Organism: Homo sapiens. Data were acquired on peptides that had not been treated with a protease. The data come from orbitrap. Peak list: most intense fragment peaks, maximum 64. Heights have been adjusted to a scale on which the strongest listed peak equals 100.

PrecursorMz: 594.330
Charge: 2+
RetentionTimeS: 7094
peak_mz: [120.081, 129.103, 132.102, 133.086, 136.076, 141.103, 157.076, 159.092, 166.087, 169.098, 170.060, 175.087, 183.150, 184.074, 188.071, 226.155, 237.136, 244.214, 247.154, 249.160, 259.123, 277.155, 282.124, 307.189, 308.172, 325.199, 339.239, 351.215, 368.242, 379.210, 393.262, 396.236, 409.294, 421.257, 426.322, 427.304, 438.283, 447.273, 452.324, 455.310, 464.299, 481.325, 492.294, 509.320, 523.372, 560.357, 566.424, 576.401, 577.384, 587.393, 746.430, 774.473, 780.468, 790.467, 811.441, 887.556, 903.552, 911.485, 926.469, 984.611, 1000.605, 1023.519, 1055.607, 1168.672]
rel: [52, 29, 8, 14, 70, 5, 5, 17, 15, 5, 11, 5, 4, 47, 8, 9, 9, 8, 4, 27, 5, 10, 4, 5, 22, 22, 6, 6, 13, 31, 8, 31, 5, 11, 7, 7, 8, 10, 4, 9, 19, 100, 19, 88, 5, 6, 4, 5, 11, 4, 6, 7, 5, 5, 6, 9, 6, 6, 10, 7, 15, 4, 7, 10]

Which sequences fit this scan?
- LYMPKLLYF [90%]

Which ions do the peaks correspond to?
136.08 [imm(Y)]; 120.08 [imm(F)]; 249.16 [a2]; 308.17 [b5-H2O++]; 166.09 [y1]; 421.26 [b7-H2O++]; 277.16 [b2]; 339.24 [internal PKL]; 746.43 [b6]; 780.47 [y6]; 452.32 [internal PKLL]

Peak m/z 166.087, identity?
That's y1 at m/z 166.087, in other words the last residue (F), charge 1+.